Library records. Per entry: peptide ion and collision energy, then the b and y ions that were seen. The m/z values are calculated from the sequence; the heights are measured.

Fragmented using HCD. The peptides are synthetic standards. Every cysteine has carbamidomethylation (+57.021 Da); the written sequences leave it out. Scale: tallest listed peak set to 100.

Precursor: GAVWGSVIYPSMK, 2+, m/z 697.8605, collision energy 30
[
462.238   100 <y4>
981.507   95 <y9>
625.301   50 <y5>
1167.587   47 <y10>
738.385   38 <y6>
924.486   33 <y8>
228.134   24 <b3>
837.454   20 <y7>
414.214   14 <b4>
558.267   10 <b6>
278.153   9 <y2>
147.113   8 <y1>
365.185   8 <y3>
584.297   7 <y10^2>
471.235   6 <b5>
669.350   3 <y12^2>
129.066   1 <b2>
]

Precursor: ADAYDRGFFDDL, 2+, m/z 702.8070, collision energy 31
[
187.071   100 <b2>
247.129   98 <y2>
1158.485   90 <b10>
896.390   86 <b8>
1273.512   82 <b11>
132.102   68 <y1>
258.108   64 <b3>
1147.505   62 <y9>
1043.458   54 <b9>
984.442   42 <y8>
1218.543   41 <y10>
869.415   29 <y7>
692.300   28 <b6>
509.224   20 <y4>
375.164   17 <b7^2>
749.321   16 <b7>
362.156   13 <y3>
]

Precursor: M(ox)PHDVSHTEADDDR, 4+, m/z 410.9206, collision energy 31
[
290.146   100 <y2>
405.173   70 <y3>
175.119   45 <y1>
520.200   43 <y4>
591.237   33 <y5>
821.327   11 <y7>
720.279   10 <y6>
525.719   9 <b9^2>
630.260   9 <y11^2>
466.196   8 <y12^3>
498.547   8 <y13^3>
342.145   6 <b6^2>
523.213   6 <y9^2>
683.282   6 <b6>
410.674   5 <b7^2>
382.154   4 <b3>
461.198   4 <b8^2>
479.697   4 <y8^2>
245.095   3 <b2>
561.238   3 <b10^2>
698.790   3 <y12^2>
260.604   2 <y4^2>
296.122   2 <y5^2>
350.815   2 <b9^3>
572.747   2 <y10^2>
]

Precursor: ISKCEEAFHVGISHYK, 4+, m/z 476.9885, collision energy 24
[
597.954   100 <y15^3>
568.944   11 <y14^3>
704.373   8 <y6>
788.864   7 <y13^2>
551.753   5 <b9^2>
579.806   5 <y10^2>
201.123   3 <b2>
402.224   3 <y7^2>
147.113   2 <y1>
310.176   2 <y2>
470.754   2 <y8^2>
534.267   2 <y4>
544.288   2 <y9^2>
644.328   2 <y11^2>
803.441   2 <y7>
708.849   1 <y12^2>
]

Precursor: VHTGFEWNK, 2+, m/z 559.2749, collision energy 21
[
881.415   100 <y7>
237.135   89 <b2>
509.741   59 <y8^2>
780.367   21 <y6>
338.182   18 <b3>
447.235   6 <y3>
542.272   6 <b5>
971.437   6 <b8>
147.113   5 <y1>
671.315   5 <b6>
857.394   5 <b7>
261.156   4 <y2>
576.278   3 <y4>
723.346   3 <y5>
395.204   2 <b4>
1018.474   1 <y8>
]